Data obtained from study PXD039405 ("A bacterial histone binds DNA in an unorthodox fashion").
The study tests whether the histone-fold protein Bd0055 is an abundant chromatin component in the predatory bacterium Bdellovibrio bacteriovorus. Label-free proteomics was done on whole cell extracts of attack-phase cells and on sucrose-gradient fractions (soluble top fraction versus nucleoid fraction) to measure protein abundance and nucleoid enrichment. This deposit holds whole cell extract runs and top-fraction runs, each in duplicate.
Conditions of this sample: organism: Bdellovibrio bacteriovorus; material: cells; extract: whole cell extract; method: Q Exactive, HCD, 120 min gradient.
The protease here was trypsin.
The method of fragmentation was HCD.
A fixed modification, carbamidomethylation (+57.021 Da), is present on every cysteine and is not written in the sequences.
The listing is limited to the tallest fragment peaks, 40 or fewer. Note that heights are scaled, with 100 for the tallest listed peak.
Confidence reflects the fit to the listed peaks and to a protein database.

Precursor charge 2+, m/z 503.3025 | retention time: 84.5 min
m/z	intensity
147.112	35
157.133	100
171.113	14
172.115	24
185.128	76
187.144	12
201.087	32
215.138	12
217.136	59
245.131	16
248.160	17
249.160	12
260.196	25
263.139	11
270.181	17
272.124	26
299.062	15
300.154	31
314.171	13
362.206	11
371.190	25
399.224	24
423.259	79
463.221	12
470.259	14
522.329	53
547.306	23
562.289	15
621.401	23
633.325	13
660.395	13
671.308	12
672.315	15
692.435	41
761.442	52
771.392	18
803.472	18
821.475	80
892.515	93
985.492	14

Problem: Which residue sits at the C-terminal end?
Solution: Lysine (K).

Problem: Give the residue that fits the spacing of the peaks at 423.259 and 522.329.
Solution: Peak-to-peak difference 99.070; matches valine (V), residue mass 99.068.

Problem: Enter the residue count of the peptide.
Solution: 9 amino acid residues.

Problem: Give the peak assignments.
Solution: 147.112 y1 +K | 260.196 y2 +L | 423.259 y3 +Y | 522.329 y4 +V | 621.401 y5 +V | 692.435 y6 +A | 821.475 y7 +E | 892.515 y8 +A | 185.128 b2 +IA | 314.171 b3 +E | 803.472 y7-H2O | 157.133 a2 | 171.113 int AV | 201.087 int AE | 263.139 int VY | 270.181 int AVV | 272.124 int AEA | 300.154 int EAV | 362.206 int VVY | 371.190 int AEAV | 399.224 int EAVV

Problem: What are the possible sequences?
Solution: IAEAVVYLK, firm

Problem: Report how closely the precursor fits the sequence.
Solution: With a calculated m/z of 503.3026, the error comes to -0.2 ppm.

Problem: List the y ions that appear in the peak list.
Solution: y1, y2, y3, y4, y5, y6, y7 and y8.

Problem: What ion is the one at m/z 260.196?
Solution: m/z 260.196 is y2: the last 2 residues (LK), charge 1+.

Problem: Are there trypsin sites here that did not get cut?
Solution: Missed cleavages: none.